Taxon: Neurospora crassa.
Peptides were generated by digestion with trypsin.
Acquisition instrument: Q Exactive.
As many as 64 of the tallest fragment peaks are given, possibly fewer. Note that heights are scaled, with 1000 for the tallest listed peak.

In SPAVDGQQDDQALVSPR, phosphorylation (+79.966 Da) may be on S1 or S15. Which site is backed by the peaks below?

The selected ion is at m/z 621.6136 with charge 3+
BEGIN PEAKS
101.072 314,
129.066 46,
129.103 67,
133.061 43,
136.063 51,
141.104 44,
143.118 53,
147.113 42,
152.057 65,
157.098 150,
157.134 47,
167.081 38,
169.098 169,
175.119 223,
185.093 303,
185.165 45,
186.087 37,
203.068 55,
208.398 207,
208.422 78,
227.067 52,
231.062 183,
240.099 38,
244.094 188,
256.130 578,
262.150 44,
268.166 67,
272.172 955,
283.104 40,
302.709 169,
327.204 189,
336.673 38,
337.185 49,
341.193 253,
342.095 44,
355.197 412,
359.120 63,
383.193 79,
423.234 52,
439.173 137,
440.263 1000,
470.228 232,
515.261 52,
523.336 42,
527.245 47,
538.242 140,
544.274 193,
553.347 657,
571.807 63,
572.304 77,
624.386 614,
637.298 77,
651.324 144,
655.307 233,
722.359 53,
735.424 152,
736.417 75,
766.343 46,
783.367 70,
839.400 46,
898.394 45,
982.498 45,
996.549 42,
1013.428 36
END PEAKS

The ion evidence from b2+ at 185.093, b3+ at 256.130 and b4+ at 355.197 matches a modified S15 and not a modification on S1. S15 is the site: SPAVDGQQDDQALVS(+79.97)PR.

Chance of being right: 0.99
Peak assignments: 175.119 y1+ | 272.172 y2+ | 439.173 y3+ | 538.242 y4+ | 651.324 y5+ | 722.359 y6+ | 185.093 b2+ | 256.130 b3+ | 355.197 b4+ | 470.228 b5+ | 527.245 b6+ | 655.307 b7+ | 783.367 b8+ | 898.394 b9+ | 1013.428 b10+ | 341.193 y3-H3PO4+ | 440.263 y4-H3PO4+ | 553.347 y5-H3PO4+ | 624.386 y6-H3PO4+ | 982.498 y9-H3PO4+ | 167.081 b2-H2O+ | 337.185 b4-H2O+ | 637.298 b7-H2O+ | 766.343 b8-NH3+ | 157.098 a2+ | 327.204 a4+ | 141.104 int. PA-CO | 169.098 int. PA | 186.087 int. GQ | 203.068 int. DD-CO | 231.062 int. DD | 244.094 int. QD | 268.166 int. PAV | 359.120 int. QDD | 383.193 int. PAVD | 101.072 imm Q